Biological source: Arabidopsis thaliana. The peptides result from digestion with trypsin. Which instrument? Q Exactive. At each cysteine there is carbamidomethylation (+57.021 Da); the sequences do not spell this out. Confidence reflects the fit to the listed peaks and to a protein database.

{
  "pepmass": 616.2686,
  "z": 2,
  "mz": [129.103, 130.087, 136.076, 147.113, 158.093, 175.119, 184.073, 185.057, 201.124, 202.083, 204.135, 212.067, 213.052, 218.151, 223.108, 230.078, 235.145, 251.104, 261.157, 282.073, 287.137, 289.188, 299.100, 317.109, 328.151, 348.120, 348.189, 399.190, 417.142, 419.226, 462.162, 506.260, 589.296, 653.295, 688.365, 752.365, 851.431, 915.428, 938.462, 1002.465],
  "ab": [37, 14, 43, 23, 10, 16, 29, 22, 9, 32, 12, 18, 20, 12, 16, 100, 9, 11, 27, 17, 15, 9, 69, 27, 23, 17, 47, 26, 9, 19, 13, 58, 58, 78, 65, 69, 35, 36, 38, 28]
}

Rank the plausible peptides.
NDSYVM(+15.99)SASGGK, 99%

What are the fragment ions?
[(147.113, "y1"), (204.135, "y2"), (261.157, "y3"), (348.189, "y4"), (419.226, "y5"), (506.260, "y6"), (653.295, "y7"), (752.365, "y8"), (915.428, "y9"), (1002.465, "y10"), (230.078, "b2"), (317.109, "b3"), (129.103, "y1-H2O"), (130.087, "y1-NH3"), (589.296, "y7-CH4SO"), (688.365, "y8-CH4SO"), (851.431, "y9-CH4SO"), (938.462, "y10-CH4SO"), (212.067, "b2-H2O"), (213.052, "b2-NH3"), (299.100, "b3-H2O"), (462.162, "b4-H2O"), (202.083, "a2"), (223.108, "internal SY-CO"), (251.104, "internal SY"), (136.076, "imm(Y)")]

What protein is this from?
Protein TOPLESS (TPL, Q94AI7), residues 846 to 857 (not unique: other genes encoding it, 10).